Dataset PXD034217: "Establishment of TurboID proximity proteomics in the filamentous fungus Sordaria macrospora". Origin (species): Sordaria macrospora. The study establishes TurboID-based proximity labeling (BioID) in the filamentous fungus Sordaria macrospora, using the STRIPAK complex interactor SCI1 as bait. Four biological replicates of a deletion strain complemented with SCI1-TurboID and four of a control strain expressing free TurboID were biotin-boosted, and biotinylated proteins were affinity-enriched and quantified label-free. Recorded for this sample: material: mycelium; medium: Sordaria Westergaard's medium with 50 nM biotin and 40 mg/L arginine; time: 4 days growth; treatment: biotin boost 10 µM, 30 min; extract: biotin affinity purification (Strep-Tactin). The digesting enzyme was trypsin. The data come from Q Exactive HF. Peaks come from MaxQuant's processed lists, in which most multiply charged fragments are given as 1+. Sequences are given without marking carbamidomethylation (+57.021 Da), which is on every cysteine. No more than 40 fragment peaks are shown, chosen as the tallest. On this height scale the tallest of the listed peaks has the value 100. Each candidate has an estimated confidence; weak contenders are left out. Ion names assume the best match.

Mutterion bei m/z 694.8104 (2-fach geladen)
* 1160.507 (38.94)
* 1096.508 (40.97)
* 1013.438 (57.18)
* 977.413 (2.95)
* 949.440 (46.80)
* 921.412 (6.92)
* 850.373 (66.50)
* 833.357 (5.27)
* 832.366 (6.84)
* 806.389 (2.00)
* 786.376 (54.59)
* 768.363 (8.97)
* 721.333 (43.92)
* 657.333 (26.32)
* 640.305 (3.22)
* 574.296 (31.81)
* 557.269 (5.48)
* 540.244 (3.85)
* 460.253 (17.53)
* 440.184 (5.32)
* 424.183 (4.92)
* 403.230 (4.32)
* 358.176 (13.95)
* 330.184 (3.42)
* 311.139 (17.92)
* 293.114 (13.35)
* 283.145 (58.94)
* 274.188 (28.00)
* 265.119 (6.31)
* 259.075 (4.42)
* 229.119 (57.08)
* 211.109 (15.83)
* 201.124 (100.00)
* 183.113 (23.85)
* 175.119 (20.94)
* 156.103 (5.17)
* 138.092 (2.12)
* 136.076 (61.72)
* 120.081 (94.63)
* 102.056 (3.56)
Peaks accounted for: {"y1 +R": 175.119, "y2 +V": 274.188, "y3 +E": 403.230, "y4 +G": 460.253, "y5 +N": 574.296, "y6 +M[Oxidation]": 721.333, "y7 +E": 850.373, "y8 +Y": 1013.438, "y9 +F": 1160.507, "b2 +EV": 229.119, "y5-NH3": 557.269, "y6-CH4SO": 657.333, "y7-CH4SO": 786.376, "y7-H2O": 832.366, "y8-CH4SO": 949.440, "y9-CH4SO": 1096.508, "b2-H2O": 211.109, "b3-H2O": 358.176, "a1": 102.056, "a2": 201.124, "int. YE-CO": 265.119, "int. FY-CO": 283.145, "int. YE": 293.114, "int. FY": 311.139, "int. FYE": 440.184, "imm(F)": 120.081, "imm(Y)": 136.076}
Candidate: EVFYEM[Oxidation]NGEVR, firm
Mods: oxidation on M6; Molecular formula: C60H89N15O21S; Bond coverage: 9 of 10; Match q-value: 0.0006; From protein: Pyruvate carboxylase (SMACR_05967, A0A8S8ZUM7); Residues: 1045-1055; Protein's organism: Sordaria macrospora; Precursor neutral mass: 1387.606 Da; Order not fixed by the main ion series: E1-V2